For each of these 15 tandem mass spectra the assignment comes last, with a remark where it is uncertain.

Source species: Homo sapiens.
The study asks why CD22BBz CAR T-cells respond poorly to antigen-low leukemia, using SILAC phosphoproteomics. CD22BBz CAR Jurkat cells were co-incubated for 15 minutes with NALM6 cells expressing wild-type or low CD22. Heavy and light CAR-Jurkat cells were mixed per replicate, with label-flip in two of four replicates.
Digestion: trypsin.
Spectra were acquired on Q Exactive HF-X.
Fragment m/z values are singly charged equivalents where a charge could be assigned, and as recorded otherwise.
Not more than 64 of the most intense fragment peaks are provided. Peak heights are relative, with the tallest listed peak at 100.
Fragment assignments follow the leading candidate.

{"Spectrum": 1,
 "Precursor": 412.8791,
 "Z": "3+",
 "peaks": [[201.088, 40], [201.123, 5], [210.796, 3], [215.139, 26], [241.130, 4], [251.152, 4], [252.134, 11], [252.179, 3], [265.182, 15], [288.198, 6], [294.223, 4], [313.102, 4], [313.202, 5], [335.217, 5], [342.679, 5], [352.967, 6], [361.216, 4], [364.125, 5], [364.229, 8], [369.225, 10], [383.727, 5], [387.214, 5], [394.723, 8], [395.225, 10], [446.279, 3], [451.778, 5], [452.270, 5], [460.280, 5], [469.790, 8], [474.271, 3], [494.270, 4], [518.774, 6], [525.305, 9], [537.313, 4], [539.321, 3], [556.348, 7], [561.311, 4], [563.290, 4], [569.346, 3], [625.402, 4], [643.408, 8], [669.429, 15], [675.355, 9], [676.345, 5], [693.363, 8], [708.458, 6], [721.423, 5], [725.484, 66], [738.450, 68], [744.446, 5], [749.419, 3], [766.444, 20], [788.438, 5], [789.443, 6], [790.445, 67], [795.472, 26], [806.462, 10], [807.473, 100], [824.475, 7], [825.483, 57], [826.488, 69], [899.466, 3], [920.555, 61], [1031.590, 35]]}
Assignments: y2 +NK[Label:2H(4)] at 265.182, y4 +R[Label:13C(6)]E at 556.348, y5 +I at 669.429, y5++ at 335.217, y8++ +ISS[Phospho] at 518.774, b2 +AE at 201.088, y4-NH3 at 539.321, y6-H3PO4 at 738.450, y7-H3PO4 at 825.483, y8-H3PO4++ at 469.790
Top candidate: AEISS[Phospho]IR[Label:13C(6)]ENK[Label:2H(4)], probable, 90% or AEIS[Phospho]SIR[Label:13C(6)]ENK[Label:2H(4)], outside chance, 5%
The doubt is over which residue is modified.

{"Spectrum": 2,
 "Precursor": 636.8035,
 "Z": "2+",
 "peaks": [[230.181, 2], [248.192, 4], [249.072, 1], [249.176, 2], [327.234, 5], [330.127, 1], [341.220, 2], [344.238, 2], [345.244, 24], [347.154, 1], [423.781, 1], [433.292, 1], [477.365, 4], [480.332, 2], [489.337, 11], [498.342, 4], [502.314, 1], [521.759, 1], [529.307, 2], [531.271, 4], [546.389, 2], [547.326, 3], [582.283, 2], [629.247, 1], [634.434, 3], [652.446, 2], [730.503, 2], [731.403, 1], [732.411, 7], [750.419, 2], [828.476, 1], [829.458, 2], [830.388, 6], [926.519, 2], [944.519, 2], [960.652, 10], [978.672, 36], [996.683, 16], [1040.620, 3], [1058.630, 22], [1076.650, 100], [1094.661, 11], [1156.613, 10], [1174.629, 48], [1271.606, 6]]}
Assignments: y2 +PK[Label:2H(4)] at 248.192, y3 +P at 345.244, y5 +MA at 547.326, y2-H2O at 230.181, y3-H2O at 327.234, b8-H3PO4 at 830.388
Top candidate: GPQVYT[Phospho]MAPPK[Label:2H(4)], outside chance, 30%

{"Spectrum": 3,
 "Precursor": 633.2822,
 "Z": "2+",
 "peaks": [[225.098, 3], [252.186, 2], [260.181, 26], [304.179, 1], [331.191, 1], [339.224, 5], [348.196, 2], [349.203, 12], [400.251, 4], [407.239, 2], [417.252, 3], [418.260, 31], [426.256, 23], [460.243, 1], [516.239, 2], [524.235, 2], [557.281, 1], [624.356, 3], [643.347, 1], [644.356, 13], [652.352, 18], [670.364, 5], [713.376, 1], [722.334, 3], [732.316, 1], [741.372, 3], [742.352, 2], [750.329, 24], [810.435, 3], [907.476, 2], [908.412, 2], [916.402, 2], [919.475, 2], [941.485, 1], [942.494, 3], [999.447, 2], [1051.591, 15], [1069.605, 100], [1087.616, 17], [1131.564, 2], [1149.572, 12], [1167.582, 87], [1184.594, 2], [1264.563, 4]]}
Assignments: y2 +TK[Label:2H(4)] at 252.186, y4 +PS[Phospho] at 516.239, b2 +R[Label:13C(6)]P at 260.181, b4 +PS[Phospho] at 524.235, b6 +PE at 750.329, y4-H3PO4 at 418.260, y6-H3PO4 at 644.356, y8-H3PO4 at 908.412, b3-H2O at 339.224, b4-H3PO4 at 426.256, b6-H3PO4 at 652.352, b6-H2O at 732.316, b8-H3PO4 at 916.402, a6 at 722.334
Top candidate: R[Label:13C(6)]PPS[Phospho]PEPS[Phospho]TK[Label:2H(4)], probable, 85%

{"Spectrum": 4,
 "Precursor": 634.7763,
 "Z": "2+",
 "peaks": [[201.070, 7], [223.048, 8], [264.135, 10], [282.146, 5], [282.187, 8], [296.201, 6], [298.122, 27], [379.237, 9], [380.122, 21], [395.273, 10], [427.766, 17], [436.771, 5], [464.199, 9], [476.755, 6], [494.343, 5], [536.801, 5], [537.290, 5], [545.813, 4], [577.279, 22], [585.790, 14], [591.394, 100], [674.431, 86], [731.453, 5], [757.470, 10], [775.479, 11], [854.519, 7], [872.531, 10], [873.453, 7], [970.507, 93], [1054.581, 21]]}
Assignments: y2 +TR[Label:13C(6)] at 282.187, y3 +L at 395.273, y4 +V at 494.343, y5 +P at 591.394, y5++ at 296.201, y7 +TT[Phospho] at 873.453, y8 +P at 970.507, y6-H3PO4 at 674.431, y7-H3PO4 at 775.479, y8-H3PO4 at 872.531, y8-H3PO4++ at 436.771, y8-H2O++ at 476.755, b2-H3PO4 at 201.070, b3-H3PO4 at 298.122, prec-H3PO4++ at 585.790, PTT[Phospho] internal at 380.122
Top candidate: S[Phospho]MPTT[Phospho]PVLTR[Label:13C(6)], probable, 90% or S[Phospho]MPT[Phospho]TPVLTR[Label:13C(6)], outside chance, 5%
The doubt is over which residue is modified.

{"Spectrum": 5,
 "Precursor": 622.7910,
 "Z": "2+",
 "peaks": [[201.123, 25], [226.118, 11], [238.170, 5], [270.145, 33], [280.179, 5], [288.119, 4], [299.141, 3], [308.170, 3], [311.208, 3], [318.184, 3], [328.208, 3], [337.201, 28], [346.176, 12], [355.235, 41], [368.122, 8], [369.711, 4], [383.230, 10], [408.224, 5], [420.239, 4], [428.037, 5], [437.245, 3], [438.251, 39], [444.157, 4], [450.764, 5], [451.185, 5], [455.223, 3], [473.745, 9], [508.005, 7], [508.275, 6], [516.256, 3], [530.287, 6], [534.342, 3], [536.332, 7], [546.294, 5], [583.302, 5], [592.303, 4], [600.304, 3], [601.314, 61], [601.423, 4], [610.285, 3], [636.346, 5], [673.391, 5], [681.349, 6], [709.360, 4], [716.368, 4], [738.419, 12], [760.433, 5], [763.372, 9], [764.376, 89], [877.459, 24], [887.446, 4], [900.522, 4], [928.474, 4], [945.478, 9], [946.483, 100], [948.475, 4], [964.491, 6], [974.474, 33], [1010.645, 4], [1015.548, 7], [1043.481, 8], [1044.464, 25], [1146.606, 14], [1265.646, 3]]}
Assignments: y2 +EK[Label:2H(4)] at 280.179, y3 +G at 337.201, y4 +T at 438.251, y5 +Y at 601.314, y6 +Y at 764.376, y7 +L at 877.459, y8 +S[Phospho] at 1044.464, b2 +SI at 201.123, b3 +S[Phospho] at 368.122, y4-H2O at 420.239, y5-H2O at 583.302, y8-H3PO4 at 946.483, y8-H3PO4++ at 473.745, y9-H3PO4++ at 530.287, b3-H3PO4 at 270.145, b4-H3PO4 at 383.230, b5-H3PO4 at 546.294, b6-H3PO4 at 709.360, TGE internal at 288.119, S[Phospho]LY internal at 444.157, YTGE internal at 451.185
Top candidate: SIS[Phospho]LYYTGEK[Label:2H(4)], secure, 99%

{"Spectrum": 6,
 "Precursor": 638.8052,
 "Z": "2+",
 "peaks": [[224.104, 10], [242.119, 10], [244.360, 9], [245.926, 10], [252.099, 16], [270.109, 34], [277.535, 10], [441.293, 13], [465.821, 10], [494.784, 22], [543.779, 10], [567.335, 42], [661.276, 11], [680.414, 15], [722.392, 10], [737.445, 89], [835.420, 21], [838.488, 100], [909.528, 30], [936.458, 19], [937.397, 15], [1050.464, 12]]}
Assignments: y3 +FLR[Label:13C(6)] at 441.293, y7 at 835.420, y8 +T at 936.458, b3 +DGP at 270.109, y5-H3PO4 at 567.335, y6-H3PO4 at 680.414, y7-H3PO4 at 737.445, y8-H3PO4 at 838.488, y9-H3PO4 at 909.528, y10-H2O++ at 543.779, b3-H2O at 252.099
Top candidate: DGPATGLGS[Phospho]FLR[Label:13C(6)], secure, 99%

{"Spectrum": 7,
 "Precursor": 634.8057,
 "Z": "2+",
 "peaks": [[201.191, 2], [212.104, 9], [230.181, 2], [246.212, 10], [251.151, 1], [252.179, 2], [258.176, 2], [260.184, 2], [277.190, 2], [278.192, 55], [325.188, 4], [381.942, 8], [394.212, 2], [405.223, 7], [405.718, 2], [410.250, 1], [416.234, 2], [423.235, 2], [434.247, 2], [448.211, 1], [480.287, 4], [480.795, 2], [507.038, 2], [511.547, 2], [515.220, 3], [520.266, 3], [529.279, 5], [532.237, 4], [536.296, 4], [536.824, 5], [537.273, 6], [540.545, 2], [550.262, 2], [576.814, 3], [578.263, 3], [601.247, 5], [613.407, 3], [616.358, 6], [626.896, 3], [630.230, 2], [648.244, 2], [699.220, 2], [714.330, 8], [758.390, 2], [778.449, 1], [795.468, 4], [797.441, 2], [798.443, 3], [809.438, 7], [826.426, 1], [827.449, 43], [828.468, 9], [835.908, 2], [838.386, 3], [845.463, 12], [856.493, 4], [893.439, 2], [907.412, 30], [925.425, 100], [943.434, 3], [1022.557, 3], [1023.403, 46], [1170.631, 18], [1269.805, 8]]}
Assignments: y2 +PR[Label:13C(6)] at 278.192, y5 +S[Phospho]SS[Phospho] at 699.220, y8 +PNL at 1023.403, y9++ +K[Label:2H(4)] at 578.263, b2 +IK[Label:2H(4)] at 246.212, y2-H2O at 260.184, y4-H3PO4 at 434.247, y5-H3PO4 at 601.247, y6-H3PO4 at 714.330, y8-H3PO4 at 925.425, y9-H3PO4++ at 529.279, b5-NH3++ at 277.190, b8-H3PO4 at 893.439, PN internal at 212.104, K[Label:2H(4)]P internal at 230.181, PNL internal at 325.188
Top candidate: IK[Label:2H(4)]PNLS[Phospho]SS[Phospho]PR[Label:13C(6)], probable, 90%

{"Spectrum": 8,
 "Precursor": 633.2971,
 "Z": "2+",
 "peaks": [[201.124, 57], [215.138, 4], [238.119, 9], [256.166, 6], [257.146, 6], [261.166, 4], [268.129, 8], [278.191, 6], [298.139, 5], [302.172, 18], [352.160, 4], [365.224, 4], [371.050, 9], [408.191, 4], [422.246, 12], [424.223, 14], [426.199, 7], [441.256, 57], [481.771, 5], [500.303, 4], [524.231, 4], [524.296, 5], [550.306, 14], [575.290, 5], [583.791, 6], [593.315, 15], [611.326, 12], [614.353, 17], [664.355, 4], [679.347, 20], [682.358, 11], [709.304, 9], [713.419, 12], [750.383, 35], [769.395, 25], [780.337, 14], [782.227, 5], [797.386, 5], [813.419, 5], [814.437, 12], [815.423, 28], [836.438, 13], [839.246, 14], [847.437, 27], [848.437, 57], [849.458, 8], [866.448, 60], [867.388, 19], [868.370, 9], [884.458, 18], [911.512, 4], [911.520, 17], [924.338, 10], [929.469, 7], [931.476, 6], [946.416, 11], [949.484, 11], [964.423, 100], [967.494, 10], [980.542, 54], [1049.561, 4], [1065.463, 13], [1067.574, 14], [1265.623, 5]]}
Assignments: y3 +PYR[Label:13C(6)] at 441.256, y5 +ST[Phospho] at 709.304, y6 +A at 780.337, y8 +PS at 964.423, y9 +T at 1065.463, b2 +SL at 201.124, b3 +T at 302.172, y4-H3PO4 at 524.296, y5-H3PO4 at 611.326, y6-H3PO4 at 682.358, y7-H3PO4 at 769.395, y8-H3PO4 at 866.448, y8-H2O at 946.416, y9-H3PO4 at 967.494, y9-H2O++ at 524.231, LT internal at 215.138
Top candidate: SLTPSAST[Phospho]PYR[Label:13C(6)], probable, 90% or SLTPSAS[Phospho]TPYR[Label:13C(6)], outside chance, 10%
The doubt is over which residue is modified.

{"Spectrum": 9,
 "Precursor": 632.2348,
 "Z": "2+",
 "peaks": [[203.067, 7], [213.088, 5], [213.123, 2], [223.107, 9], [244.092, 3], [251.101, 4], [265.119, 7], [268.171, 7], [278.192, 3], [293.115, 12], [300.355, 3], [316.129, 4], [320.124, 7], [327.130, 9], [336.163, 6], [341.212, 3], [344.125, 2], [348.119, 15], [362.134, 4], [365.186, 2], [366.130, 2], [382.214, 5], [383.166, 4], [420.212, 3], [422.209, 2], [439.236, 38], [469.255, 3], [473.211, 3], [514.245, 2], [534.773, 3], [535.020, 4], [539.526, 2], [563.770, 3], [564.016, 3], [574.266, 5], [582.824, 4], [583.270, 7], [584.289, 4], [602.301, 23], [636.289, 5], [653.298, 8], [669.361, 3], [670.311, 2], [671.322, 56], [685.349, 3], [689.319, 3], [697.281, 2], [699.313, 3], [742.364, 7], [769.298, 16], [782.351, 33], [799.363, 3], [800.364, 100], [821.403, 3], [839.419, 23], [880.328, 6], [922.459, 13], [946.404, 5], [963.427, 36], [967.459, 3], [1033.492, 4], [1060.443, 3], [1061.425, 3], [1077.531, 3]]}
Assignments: y2 +SR[Label:13C(6)] at 268.171, y3 +N at 382.214, y4 +G at 439.236, y5 +Y at 602.301, y6 +S[Phospho] at 769.298, b2 +DS at 203.067, b3 +Y at 366.130, y3-NH3 at 365.186, y4-NH3 at 422.209, y5-H2O at 584.289, y6-H3PO4 at 671.322, y6-H3PO4++ at 336.163, y7-H3PO4 at 800.364, y7-H2O at 880.328, y8-H3PO4 at 963.427, b3-H2O at 348.119, SY-CO internal at 223.107, SY internal at 251.101, YE-CO internal at 265.119, YE internal at 293.115
Top candidate: DSYES[Phospho]YGNSR[Label:13C(6)], secure, 99%

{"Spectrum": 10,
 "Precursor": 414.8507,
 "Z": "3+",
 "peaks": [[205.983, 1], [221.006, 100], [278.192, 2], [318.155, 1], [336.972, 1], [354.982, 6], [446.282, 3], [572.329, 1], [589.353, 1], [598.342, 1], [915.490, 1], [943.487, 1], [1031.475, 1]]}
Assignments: y2 +PR[Label:13C(6)] at 278.192, y4 +PA at 446.282, y9-H3PO4 at 1031.475
Top candidate: IT[Phospho]PHTS[Phospho]PAPR[Label:13C(6)], uncertain, 50% or ITPHT[Phospho]S[Phospho]PAPR[Label:13C(6)], outside chance, 15% or IT[Phospho]PHT[Phospho]SPAPR[Label:13C(6)], outside chance, 10%
The doubt is over which residue is modified.

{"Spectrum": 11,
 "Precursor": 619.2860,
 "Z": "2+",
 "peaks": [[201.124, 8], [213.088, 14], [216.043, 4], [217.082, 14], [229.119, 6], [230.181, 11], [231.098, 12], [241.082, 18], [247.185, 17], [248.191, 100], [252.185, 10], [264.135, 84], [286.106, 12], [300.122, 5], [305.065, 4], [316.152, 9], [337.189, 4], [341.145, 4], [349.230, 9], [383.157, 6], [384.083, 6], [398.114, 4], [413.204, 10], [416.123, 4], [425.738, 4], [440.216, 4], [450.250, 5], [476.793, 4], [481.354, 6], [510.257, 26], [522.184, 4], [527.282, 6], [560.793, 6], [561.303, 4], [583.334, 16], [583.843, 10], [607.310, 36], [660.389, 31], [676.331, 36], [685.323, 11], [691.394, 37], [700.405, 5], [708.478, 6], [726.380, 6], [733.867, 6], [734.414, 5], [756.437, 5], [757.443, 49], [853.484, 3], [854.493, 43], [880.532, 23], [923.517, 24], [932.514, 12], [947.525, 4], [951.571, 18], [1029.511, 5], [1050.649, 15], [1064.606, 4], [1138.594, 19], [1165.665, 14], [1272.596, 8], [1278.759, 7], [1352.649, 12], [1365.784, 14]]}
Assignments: y2 +PK[Label:2H(4)] at 248.191, y4 +SD at 450.250, y6 +PL at 660.389, y7 +P at 757.443, y8 +P at 854.493, b2 +SE at 217.082, b3 +S[Phospho] at 384.083, y2-H2O at 230.181, y9-H3PO4 at 923.517, b3-H3PO4 at 286.106, b4-H3PO4 at 383.157, SDP internal at 300.122, LSD internal at 316.152, PLSD internal at 413.204, PPLSD internal at 510.257, PPPLSD internal at 607.310
Top candidate: SES[Phospho]PPPLSDPK[Label:2H(4)], secure, 98%

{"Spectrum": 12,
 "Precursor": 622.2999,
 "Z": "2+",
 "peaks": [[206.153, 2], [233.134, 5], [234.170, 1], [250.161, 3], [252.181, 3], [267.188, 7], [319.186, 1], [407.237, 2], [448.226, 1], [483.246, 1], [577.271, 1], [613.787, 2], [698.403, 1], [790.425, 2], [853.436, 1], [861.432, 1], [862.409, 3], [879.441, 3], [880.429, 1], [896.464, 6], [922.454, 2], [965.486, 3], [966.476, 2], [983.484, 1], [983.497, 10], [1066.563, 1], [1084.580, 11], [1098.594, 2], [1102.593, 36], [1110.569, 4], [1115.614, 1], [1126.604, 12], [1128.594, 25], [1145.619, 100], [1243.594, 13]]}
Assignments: y3 +PER[Label:13C(6)] at 407.237, y5 +ER[Label:13C(6)] at 698.403, b2 +SR[Label:13C(6)] at 250.161, y7-H3PO4 at 896.464, b2-NH3 at 233.134, b3-H3PO4 at 319.186, b4-H3PO4 at 448.226, b5-H3PO4 at 577.271, b8-H3PO4 at 965.486, b8-H3PO4++ at 483.246, prec-NH3++ at 613.787, prec at 1243.594
Top candidate: SR[Label:13C(6)]S[Phospho]EER[Label:13C(6)]PER[Label:13C(6)], probable, 90%

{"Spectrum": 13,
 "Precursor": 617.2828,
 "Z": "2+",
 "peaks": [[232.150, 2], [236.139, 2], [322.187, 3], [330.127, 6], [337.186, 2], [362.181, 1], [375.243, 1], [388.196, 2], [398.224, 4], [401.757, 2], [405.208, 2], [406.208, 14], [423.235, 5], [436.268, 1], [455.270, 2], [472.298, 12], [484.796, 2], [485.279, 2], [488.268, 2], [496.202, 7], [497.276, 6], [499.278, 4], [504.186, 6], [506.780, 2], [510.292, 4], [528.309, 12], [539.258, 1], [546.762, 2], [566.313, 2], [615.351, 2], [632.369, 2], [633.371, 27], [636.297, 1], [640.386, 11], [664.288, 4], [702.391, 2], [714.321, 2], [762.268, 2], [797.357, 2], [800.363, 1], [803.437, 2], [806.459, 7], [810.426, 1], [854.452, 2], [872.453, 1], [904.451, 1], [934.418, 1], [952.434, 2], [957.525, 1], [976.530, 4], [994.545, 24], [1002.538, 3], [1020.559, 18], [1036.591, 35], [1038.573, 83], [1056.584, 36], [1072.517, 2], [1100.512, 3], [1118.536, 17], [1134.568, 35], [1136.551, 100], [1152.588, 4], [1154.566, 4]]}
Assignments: y3 +PPR[Label:13C(6)] at 375.243, y4 +P at 472.298, y6 +PA at 640.386, b2 +R[Label:13C(6)]S[Phospho] at 330.127, b6 at 762.268, y4-NH3 at 455.270, y8-H3PO4 at 806.459, b2-H3PO4 at 232.150, b4-H3PO4 at 496.202, b6-H3PO4 at 664.288
Top candidate: R[Label:13C(6)]S[Phospho]PS[Phospho]PAPPPR[Label:13C(6)], favoured, 80%

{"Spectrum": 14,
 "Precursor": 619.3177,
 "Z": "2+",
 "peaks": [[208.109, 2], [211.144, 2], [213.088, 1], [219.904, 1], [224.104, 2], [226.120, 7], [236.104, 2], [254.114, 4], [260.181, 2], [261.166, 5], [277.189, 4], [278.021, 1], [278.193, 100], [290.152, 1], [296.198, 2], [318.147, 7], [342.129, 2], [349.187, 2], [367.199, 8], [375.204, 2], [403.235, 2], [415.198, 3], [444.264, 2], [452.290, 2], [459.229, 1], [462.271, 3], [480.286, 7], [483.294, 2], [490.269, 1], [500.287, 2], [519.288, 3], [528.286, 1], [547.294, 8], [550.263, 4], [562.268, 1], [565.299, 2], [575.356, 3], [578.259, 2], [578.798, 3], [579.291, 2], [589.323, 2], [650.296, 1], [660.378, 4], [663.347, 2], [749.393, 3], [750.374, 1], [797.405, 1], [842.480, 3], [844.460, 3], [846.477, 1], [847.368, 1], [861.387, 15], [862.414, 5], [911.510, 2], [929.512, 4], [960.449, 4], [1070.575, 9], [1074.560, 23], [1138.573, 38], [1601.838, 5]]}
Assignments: nothing assigned
Top candidate: not identified

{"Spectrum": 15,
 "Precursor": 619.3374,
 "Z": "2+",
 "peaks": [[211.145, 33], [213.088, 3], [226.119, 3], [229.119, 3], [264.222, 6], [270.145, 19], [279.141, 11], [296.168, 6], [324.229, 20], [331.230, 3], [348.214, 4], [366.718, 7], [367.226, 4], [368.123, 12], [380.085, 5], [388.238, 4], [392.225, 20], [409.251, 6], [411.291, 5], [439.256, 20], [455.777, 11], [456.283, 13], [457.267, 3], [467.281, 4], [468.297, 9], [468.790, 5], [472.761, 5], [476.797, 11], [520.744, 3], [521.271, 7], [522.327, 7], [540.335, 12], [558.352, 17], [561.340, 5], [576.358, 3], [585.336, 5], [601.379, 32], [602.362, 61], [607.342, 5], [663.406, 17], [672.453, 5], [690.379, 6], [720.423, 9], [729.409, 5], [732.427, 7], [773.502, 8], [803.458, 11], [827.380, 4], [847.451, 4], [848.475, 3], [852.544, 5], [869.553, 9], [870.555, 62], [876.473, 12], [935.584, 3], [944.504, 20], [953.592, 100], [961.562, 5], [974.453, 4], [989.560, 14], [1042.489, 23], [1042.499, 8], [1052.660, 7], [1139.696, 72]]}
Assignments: y2 +LK[Label:2H(4)] at 264.222, y3 +F at 411.291, y4 +E at 540.335, y5 +K[Label:2H(4)] at 672.453, y6 +T at 773.502, y7 +P at 870.555, b3 +SVT[Phospho] at 368.123, b7 at 827.380, b8 +F at 974.453, y4-H2O at 522.327, y7-H2O at 852.544, y8-H3PO4 at 953.592, y9-H3PO4 at 1052.660, b3-H3PO4 at 270.145, b7-H3PO4 at 729.409, b8-H3PO4 at 876.473, b9-H3PO4 at 989.560, PTK[Label:2H(4)] internal at 331.230, PTK[Label:2H(4)]EF internal at 607.342, PTK[Label:2H(4)]EFL internal at 720.423
Top candidate: SVT[Phospho]PTK[Label:2H(4)]EFLK[Label:2H(4)], probable, 90% or S[Phospho]VTPTK[Label:2H(4)]EFLK[Label:2H(4)], outside chance, 10%
The doubt is over which residue is modified.